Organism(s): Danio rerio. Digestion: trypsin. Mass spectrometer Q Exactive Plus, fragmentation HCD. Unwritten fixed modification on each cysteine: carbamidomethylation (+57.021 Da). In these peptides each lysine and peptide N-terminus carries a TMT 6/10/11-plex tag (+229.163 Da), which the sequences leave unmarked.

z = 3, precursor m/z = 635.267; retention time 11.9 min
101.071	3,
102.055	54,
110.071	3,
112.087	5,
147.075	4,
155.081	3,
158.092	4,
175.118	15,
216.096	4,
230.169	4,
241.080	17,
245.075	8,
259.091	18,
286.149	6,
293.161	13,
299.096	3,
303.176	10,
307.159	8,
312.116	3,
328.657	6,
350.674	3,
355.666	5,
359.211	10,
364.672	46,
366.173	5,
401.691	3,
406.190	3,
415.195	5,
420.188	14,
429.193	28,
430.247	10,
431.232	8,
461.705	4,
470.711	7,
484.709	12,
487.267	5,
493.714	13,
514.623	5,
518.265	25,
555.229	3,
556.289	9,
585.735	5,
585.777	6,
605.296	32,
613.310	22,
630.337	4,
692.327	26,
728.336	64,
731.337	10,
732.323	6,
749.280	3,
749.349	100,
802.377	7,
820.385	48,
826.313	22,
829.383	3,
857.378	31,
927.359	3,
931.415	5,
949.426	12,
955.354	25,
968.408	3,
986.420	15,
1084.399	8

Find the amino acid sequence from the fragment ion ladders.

The precursor at m/z 635.267, charge 3+, has a neutral mass of 1902.779 Da.

The y series is read from the C-terminus and starts from water plus a proton (19.018):
y1 175.118: +156.100 = R
y2 303.176: +128.058 = Q
y3 431.232: +128.056 = Q
y4 518.265: +87.033 = S
y5 605.296: +87.031 = S
y6 692.327: +87.031 = S
y7 749.349: +57.022 = G
y8 820.385: +71.036 = A
y9 949.426: +129.041 = E
From: last y ion; to: whole peptide (MH+); difference: 954.36 = an open gap

b series, reading in from the N-terminus, initial value a proton (1.007):
b1 359.211: +358.204 = E with the terminal +229.16
b2 430.247: +71.036 = A
b3 487.267: +57.020 = G
b(n) 826.313: +339.046 = an open gap
b(n) 955.354: +129.041 = E
b(n) 1084.399: +129.045 = E

From these steps alone: EAG<gap 339.046>EEAGSSSQQR.

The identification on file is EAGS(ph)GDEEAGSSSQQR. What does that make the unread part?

S(ph)GD accounts for the 339.046 gap (calc. 339.047).
The whole peptide comes to 1902.780 Da, against 1902.779 measured.

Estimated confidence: 0.99
Fragment ions: immonium Q 101.071 | immonium E 102.055 | immonium R-NH3 112.087 | y1-NH3 158.092 | y1 175.118 | int. SQ 216.096 | cleaved tag 230.169 | int. EE-H2O 241.080 | int. DE 245.075 | int. EE 259.091 | y2-NH3 286.149 | y2 303.176 | b1 359.211 | y7-H2O(2+) 366.173 | y8-H2O(2+) 401.691 | b2 430.247 | y3 431.232 | b3 487.267 | y4 518.265 | b4-H3PO4 556.289 | y5 605.296 | b5-H3PO4 613.310 | y6 692.327 | b6-H3PO4 728.336 | y7-H2O 731.337 | y7-NH3 732.323 | y7 749.349 | y8-H2O 802.377 | y8 820.385 | b6 826.313 | b7-H3PO4 857.378 | a7 927.359 | y9-H2O 931.415 | y9 949.426 | b7 955.354 | b8-H3PO4 986.420 | b8 1084.399